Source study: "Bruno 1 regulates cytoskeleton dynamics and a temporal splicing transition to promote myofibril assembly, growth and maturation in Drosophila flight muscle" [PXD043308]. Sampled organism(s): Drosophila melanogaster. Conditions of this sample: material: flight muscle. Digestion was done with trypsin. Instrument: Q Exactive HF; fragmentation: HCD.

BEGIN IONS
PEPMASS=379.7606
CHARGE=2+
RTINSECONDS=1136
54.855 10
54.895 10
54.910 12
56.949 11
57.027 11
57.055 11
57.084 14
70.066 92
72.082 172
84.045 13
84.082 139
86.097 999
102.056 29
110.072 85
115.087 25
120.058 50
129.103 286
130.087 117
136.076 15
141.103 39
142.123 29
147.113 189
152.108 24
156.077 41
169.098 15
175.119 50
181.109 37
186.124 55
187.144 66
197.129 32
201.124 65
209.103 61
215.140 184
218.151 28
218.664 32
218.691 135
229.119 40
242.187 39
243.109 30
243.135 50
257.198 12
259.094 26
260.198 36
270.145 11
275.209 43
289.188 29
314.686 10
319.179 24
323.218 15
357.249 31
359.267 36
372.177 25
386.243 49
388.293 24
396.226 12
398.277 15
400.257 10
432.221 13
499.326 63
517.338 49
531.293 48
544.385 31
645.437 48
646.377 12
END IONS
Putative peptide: TVKAVLK - about even or ISGKILK - less likely
Precursor neutral mass: 757.507 Da
Fragment assignments under the best match: 147.113 = y1 | 260.198 = y2 | 359.267 = y3 | 201.124 = b2 | 400.257 = b4 | 499.326 = b5 | 129.103 = y1-H2O | 130.087 = y1-NH3 | 242.187 = y2-H2O | 398.277 = internal VKAV | 72.082 = immonium V | 84.082 = immonium K-NH3 | 86.097 = immonium L/I